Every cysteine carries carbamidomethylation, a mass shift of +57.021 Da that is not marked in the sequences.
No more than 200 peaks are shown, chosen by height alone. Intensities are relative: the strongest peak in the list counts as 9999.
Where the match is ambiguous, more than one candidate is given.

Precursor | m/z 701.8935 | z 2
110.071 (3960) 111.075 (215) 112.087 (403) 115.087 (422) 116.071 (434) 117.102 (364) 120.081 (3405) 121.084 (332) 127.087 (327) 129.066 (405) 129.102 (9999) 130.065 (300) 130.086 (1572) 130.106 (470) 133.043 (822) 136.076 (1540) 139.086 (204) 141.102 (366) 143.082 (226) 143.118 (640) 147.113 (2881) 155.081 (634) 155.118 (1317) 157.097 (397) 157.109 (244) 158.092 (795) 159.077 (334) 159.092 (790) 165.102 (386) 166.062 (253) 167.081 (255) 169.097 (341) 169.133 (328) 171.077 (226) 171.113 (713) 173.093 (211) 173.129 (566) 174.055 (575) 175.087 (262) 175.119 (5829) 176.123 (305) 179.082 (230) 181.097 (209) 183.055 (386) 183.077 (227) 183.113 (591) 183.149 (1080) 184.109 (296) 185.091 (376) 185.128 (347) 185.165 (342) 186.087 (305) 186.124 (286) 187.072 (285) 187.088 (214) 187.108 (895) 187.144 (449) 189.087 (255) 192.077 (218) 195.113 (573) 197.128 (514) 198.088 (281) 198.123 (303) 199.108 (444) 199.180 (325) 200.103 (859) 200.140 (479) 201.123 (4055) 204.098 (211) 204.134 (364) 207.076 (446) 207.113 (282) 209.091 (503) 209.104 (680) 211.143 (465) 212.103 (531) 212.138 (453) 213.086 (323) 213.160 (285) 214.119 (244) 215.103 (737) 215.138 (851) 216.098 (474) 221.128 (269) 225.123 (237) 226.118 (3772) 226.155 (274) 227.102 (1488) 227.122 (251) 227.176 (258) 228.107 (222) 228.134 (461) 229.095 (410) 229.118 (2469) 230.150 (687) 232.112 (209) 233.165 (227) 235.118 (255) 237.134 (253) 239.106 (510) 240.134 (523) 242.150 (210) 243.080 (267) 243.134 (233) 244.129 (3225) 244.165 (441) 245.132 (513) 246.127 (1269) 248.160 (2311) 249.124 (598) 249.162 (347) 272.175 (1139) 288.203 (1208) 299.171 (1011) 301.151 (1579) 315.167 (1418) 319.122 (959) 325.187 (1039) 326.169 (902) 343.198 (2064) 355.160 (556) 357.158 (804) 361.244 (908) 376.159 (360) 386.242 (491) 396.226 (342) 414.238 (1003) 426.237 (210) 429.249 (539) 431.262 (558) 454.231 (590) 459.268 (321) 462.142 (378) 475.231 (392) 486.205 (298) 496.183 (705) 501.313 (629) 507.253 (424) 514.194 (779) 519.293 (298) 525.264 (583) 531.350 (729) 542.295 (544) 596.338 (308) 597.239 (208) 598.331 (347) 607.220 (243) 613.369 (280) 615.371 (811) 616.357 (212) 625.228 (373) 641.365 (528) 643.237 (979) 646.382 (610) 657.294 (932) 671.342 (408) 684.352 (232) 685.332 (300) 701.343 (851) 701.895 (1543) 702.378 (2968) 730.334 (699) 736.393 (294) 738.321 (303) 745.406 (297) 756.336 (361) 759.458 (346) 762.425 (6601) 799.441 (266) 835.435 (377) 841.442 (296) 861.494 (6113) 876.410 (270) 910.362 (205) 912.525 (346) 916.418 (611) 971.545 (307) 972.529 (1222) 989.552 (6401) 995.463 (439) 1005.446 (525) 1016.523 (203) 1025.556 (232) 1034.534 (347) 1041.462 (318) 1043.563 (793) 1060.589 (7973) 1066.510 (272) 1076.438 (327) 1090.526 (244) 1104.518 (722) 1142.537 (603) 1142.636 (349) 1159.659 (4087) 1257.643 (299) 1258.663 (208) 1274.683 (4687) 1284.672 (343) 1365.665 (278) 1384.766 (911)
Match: KDVAQVFNNVLR
Match probability: 99%
Also possible: none in contention
Modified residues: none | Elemental formula: C62H103N19O18 | Calculated mass: 1401.7728 Da | Precursor error: -0.3 ppm | Intensity explained: 45% | Cleavages seen: 10 of 11 | Species: Spodoptera frugiperda | Observed mass: 1401.772 Da | Residues the ladder does not order: F7-N8
Fragment ions: y1+ = 175.12, y2+ = 288.20, y4+ = 501.31, y6+ = 762.43, y7+ = 861.49, y8+ = 989.55, y9+ = 1060.59, y10+ = 1159.66, y11+ = 1274.68, b2+ = 244.13, b3+ = 343.20, b4+ = 414.24, b5+ = 542.30, b6+ = 641.37, b9+ = 1016.52, y1-H2O+ = 157.11, y1-NH3+ = 158.09, y5-NH3+ = 598.33, y8-NH3+ = 972.53, y9-NH3+ = 1043.56, y10-NH3+ = 1142.64, b2-H2O+ = 226.12, b2-NH3+ = 227.10, b3-H2O+ = 325.19, b3-NH3+ = 326.17, b4-H2O+ = 396.23, b5-NH3+ = 525.26, a4+ = 386.24, a6+ = 613.37, precursor++ = 701.90, VA-CO internal = 143.12, VA internal = 171.11, VL-CO internal = 185.17, NV-CO internal = 186.12, DV-CO internal = 187.11, AQ internal = 200.10, QV-CO internal = 200.14, VL internal = 213.16, NV internal = 214.12, DV internal = 215.10, QV internal = 228.13, NN internal = 229.10, VAQ internal = 299.17, FNN internal = 376.16, VFNN internal = 475.23, immonium R-NH3 = 112.09, immonium F = 120.08, immonium F M+1 = 121.08, y1+ M+1 = 176.12, b2-H2O+ M+1 = 227.12, b2-NH3+ M+1 = 228.11, b2+ M+1 = 245.13

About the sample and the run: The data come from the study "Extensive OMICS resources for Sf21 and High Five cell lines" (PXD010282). The study's record names Spodoptera frugiperda and Trichoplusia ni. Sample conditions: strain: Sf21; material: cells; extract: tryptic peptides, high pH reversed-phase prefractionated; method: MaxQuant Andromeda peak list, HCD FTMS. The sample was digested using trypsin. Where isotope peaks gave a fragment's charge, it was converted to its singly charged m/z.